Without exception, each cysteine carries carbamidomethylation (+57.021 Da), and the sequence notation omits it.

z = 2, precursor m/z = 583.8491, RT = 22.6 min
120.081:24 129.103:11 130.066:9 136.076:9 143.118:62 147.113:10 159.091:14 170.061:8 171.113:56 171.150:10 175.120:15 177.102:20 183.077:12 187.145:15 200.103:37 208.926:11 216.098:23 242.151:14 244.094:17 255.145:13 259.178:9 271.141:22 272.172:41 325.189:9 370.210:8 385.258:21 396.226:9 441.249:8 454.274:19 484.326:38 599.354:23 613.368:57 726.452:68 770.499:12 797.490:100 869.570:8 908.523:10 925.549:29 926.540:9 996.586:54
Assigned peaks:
m/z 175.120: y1
m/z 272.172: y2
m/z 385.258: y3
m/z 484.326: y4
m/z 613.368: y5
m/z 726.452: y6
m/z 797.490: y7
m/z 925.549: y8
m/z 996.586: y9
m/z 171.113: b2
m/z 242.151: b3
m/z 370.210: b4
m/z 441.249: b5
m/z 255.145: y2-NH3
m/z 908.523: y8-NH3
m/z 454.274: y8-H2O^2
m/z 143.118: a2
m/z 200.103: int(AQ)
m/z 271.141: int(AQA)
Best candidate: AVAQALEVIPR
Confidence: 99%
Other possibilities: none close
Modifications: none
Backbone bonds with an ion: 9 of 10
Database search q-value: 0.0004
Protein match: T-complex protein 1 subunit gamma (Cct3, P80318)
Location: 439-449
Protein's organism: Mus musculus
Residues the ladder does not order: A1-V2

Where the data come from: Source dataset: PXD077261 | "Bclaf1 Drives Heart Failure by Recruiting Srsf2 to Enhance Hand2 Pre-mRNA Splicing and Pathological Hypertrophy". The sample was prepared from Mus musculus. Sample conditions: extract: gel band, in-gel tryptic digest. Digest: trypsin. Instrument used: Q Exactive. Fragmentation used: HCD.